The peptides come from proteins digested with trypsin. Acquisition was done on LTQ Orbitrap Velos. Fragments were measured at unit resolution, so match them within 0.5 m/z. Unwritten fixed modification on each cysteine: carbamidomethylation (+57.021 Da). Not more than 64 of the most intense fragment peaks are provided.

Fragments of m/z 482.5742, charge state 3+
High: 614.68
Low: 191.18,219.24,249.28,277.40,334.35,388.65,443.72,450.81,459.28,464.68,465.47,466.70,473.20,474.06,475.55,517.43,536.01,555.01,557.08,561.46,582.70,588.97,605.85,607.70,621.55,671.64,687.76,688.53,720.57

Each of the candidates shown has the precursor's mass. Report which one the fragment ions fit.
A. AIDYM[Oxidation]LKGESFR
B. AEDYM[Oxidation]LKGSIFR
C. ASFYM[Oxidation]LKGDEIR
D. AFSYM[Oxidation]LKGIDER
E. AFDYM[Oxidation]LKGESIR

Best fit: E

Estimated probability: 0.99
Peak assignments: y5 at 561.46, y8^2+ at 475.55, y9^2+ at 557.08, y10^2+ at 614.68, y11^3+ at 459.28, b2 at 219.24, a2 at 191.18